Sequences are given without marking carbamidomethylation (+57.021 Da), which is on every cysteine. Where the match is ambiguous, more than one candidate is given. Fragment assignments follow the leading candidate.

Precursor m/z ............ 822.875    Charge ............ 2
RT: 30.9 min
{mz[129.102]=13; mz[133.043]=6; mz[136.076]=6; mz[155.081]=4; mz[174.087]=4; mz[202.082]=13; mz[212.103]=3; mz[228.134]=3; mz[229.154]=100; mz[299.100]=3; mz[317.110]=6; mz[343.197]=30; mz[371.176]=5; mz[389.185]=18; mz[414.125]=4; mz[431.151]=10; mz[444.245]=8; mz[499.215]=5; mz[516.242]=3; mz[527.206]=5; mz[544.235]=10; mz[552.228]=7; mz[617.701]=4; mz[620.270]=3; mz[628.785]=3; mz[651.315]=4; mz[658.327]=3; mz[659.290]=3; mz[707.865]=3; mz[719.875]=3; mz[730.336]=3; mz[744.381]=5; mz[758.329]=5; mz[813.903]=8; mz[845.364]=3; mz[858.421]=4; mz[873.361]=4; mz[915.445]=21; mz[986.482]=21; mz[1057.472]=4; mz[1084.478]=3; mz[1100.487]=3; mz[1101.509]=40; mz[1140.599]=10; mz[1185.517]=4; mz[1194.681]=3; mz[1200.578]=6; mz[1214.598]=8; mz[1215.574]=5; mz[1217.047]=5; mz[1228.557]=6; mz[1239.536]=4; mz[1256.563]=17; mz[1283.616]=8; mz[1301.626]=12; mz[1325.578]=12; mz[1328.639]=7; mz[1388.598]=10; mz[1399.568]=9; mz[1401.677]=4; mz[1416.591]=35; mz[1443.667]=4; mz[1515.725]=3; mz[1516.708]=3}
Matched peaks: 133.043 is imm C(cam); 174.087 is a2; 202.082 is b2; 228.134 is internal NL; 229.154 is y2; 299.100 is b3-H2O; 317.110 is b3; 371.176 is y3-H2O; 389.185 is y3; 414.125 is b4-NH3; 431.151 is b4; 516.242 is a5; 527.206 is b5-NH3; 544.235 is b5; 620.270 is b12-NH3^2+; 628.785 is b12^2+; 744.381 is y6; 858.421 is y7; 915.445 is y8; 986.482 is y9; 1057.472 is b10; 1084.478 is y10-NH3; 1101.509 is y10; 1185.517 is b11; 1214.598 is y11; 1239.536 is b12-NH3; 1256.563 is b12; 1328.639 is y12; 1388.598 is a13; 1399.568 is b13-NH3; 1416.591 is b13; 1443.667 is y13
Peptide candidates:
#1 NSDNLDAGNRQACPL (confidence 99%)
Modified residues: only the fixed ones
Molecular formula: C64H105N23O26S
Calculated monoisotopic mass: 1643.7322 Da
Share of listed intensity explained: 66%
Organism: Homo sapiens

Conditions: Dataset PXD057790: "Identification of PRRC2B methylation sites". The material is from Homo sapiens. Recorded for this sample: strain: HEK 293T; extract: chymotrypsin digest. The digest was prepared with chymotrypsin. Note that the data were acquired on Q Exactive with HCD fragmentation.